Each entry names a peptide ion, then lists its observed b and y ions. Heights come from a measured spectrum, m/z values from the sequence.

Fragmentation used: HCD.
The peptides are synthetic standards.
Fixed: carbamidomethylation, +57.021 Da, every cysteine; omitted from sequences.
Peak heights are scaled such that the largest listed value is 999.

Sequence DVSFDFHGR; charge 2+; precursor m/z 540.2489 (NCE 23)
mz[175.1190]=16 <y1>,mz[215.1026]=361 <b2>,mz[232.1404]=110 <y2>,mz[258.6375]=11 <y4++>,mz[302.1347]=150 <b3>
mz[316.1510]=13 <y5++>,mz[369.1993]=101 <y3>,mz[389.6852]=112 <y6++>,mz[433.2012]=999 <y7++>,mz[449.2031]=9 <b4>
mz[482.7354]=192 <y8++>,mz[516.2678]=182 <y4>,mz[564.2300]=42 <b5>,mz[631.2947]=294 <y5>,mz[711.2985]=17 <b6>
mz[778.3631]=250 <y6>,mz[848.3574]=81 <b7>,mz[865.3951]=956 <y7>,mz[905.3788]=15 <b8>

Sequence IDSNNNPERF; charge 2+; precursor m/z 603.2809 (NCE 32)
mz[166.0863]=24 <y1>,mz[229.1183]=298 <b2>,mz[322.1874]=162 <y2>,mz[388.6879]=4 <y6++>,mz[445.7094]=4 <y7++>
mz[451.2299]=55 <y3>,mz[489.2254]=11 <y8++>,mz[544.2361]=35 <b5>,mz[548.2827]=999 <y4>,mz[658.2791]=27 <b6>
mz[662.3256]=284 <y5>,mz[776.3686]=256 <y6>,mz[890.4115]=154 <y7>,mz[977.4435]=546 <y8>,mz[1092.4705]=506 <y9>

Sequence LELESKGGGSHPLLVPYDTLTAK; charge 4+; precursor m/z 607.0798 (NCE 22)
mz[147.1128]=6 <y1>,mz[218.1499]=8 <y2>,mz[243.1339]=183 <b2>,mz[267.1683]=11 <y5++>,mz[319.1976]=25 <y3>
mz[324.6818]=12 <y6++>,mz[350.6974]=5 <b6++>,mz[356.2180]=17 <b3>,mz[432.2816]=27 <y4>,mz[435.8981]=50 <b13+++>
mz[436.2296]=37 <b9++>,mz[454.7398]=999 <y8++>,mz[473.5928]=192 <b14+++>,mz[485.2606]=18 <b4>,mz[504.2740]=29 <y9++>
mz[506.6156]=115 <b15+++>,mz[533.3293]=64 <y5>,mz[538.9665]=40 <b16+++>,mz[548.2751]=26 <b11++>,mz[572.2926]=5 <b5>
mz[593.3210]=21 <b17+++>,mz[596.8015]=6 <b12++>,mz[631.6633]=6 <b18+++>,mz[647.6862]=23 <y19+++>,mz[648.3563]=202 <y6>
mz[653.3435]=49 <b13++>,mz[665.3458]=9 <b19+++>,mz[665.8845]=22 <y12++>,mz[690.7004]=28 <y20+++>,mz[700.3876]=4 <b6>
mz[709.8856]=524 <b14++>,mz[728.3951]=328 <y21+++>,mz[734.4139]=2 <y13++>,mz[736.7231]=3 <b21+++>,mz[757.4091]=3 <b7>
mz[759.4197]=918 <b15++>,mz[771.4092]=78 <y22+++>,mz[807.9461]=7 <b16++>,mz[811.4196]=89 <y7>,mz[863.4622]=12 <y17++>
mz[889.4778]=16 <b17++>,mz[908.4724]=324 <y8>,mz[946.9913]=15 <b18++>,mz[997.5151]=6 <b19++>,mz[1007.5408]=14 <y9>
mz[1095.5430]=6 <b11>,mz[1120.6249]=13 <y10>

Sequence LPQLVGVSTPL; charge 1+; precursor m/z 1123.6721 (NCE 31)
mz[211.1441]=61 <b2>,mz[229.1547]=243 <y2>,mz[330.2024]=33 <y3>,mz[339.2027]=999 <b3>,mz[452.2867]=660 <b4>
mz[551.3552]=551 <b5>,mz[608.3766]=445 <b6>,mz[672.3926]=32 <y7>,mz[707.4450]=484 <b7>,mz[794.4771]=114 <b8>
mz[895.5247]=94 <b9>

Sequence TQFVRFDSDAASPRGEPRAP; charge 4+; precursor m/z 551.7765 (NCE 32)
mz[116.0706]=27 <y1>,mz[187.1077]=7 <y2>,mz[230.1135]=228 <b2>,mz[316.6794]=3 <b5++>,mz[377.1819]=21 <b3>
mz[440.2616]=87 <y4>,mz[447.7271]=4 <b7++>,mz[483.7594]=21 <y9++>,mz[519.2780]=50 <y10++>,mz[545.9340]=7 <b15+++>
mz[548.7565]=11 <b9++>,mz[554.7965]=159 <y11++>,mz[576.9519]=51 <y16+++>,mz[584.2751]=4 <b10++>,mz[609.9747]=142 <y17+++>
mz[612.3100]=36 <y12++>,mz[626.3256]=10 <y6>,mz[632.3515]=6 <b5>,mz[655.8260]=63 <y13++>,mz[658.9976]=999 <y18+++>
mz[673.3328]=17 <b18+++>,mz[697.0118]=9 <b19+++>,mz[701.6837]=132 <y19+++>,mz[713.3395]=327 <y14++>,mz[786.8737]=21 <y15++>
mz[894.4468]=8 <b7>,mz[1096.5059]=17 <b9>,mz[1167.5430]=4 <b10>

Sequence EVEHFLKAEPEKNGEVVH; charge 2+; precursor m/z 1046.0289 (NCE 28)
mz[156.0768]=639 <y1>,mz[255.1452]=346 <y2>,mz[354.2136]=119 <y3>,mz[495.2198]=300 <b4>,mz[540.2776]=47 <y5>
mz[642.2882]=411 <b5>,mz[654.3206]=76 <y6>,mz[755.3723]=362 <b6>,mz[782.4155]=120 <y7>,mz[798.9227]=101 <y14++>
mz[867.4521]=331 <y15++>,mz[869.4258]=181 <b15++>,mz[883.4672]=157 <b7>,mz[918.9600]=486 <b16++>,mz[931.9734]=102 <y16++>
mz[954.5043]=309 <b8>,mz[968.4942]=999 <b17++>,mz[1008.5109]=485 <y9>,mz[1083.5470]=486 <b9>,mz[1137.5535]=144 <y10>
mz[1208.5906]=386 <y11>,mz[1336.6855]=220 <y12>,mz[1449.7697]=150 <y13>,mz[1836.9126]=81 <b16>

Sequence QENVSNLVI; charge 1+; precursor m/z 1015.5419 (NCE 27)
mz[258.1085]=257 <b2>,mz[372.1514]=868 <b3>,mz[471.2198]=813 <b4>,mz[785.3788]=999 <b7>,mz[884.4472]=754 <b8>